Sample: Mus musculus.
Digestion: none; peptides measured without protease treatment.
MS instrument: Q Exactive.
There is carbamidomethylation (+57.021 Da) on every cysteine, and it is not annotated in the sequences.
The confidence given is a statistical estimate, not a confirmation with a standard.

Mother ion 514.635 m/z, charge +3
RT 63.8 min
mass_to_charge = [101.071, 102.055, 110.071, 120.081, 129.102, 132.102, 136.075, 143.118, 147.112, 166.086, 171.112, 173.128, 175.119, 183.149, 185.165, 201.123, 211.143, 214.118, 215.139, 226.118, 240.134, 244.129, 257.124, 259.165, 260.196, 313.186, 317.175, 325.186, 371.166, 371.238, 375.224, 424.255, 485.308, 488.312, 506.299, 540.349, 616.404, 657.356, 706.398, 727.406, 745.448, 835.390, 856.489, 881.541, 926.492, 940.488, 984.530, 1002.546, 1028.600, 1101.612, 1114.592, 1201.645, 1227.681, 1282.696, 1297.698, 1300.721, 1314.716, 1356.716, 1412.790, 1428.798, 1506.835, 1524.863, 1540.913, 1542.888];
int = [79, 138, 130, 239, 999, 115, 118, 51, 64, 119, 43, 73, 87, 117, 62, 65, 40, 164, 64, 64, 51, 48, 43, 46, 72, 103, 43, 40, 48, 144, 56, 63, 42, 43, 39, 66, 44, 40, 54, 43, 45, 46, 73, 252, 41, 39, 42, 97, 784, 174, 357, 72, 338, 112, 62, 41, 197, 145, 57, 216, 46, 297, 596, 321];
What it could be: {"KVNVVEQEKIDKL": "99%"}
Mods: none | Chemical formula: C68H120N18O22 | Calculated monoisotopic mass: 1540.8825 Da | Backbone bonds with an ion: 9 of 12 | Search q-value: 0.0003 | Order not fixed by the main ion series: K1-V2, N3-V4, E6-Q7
What each peak is: immonium Q (101.071); immonium E (102.055); y1 (132.102); b2-NH3 (211.143); y2 (260.196); b3-NH3 (325.186); y3 (375.224); b4-NH3 (424.255); y4 (488.312); b5 (540.349); y5 (616.404); y6 (745.448); b8 (926.492); y8-H2O (984.530); y8 (1002.546); y9 (1101.612); b11 (1282.696); y11-NH3 (1297.698); y11 (1314.716)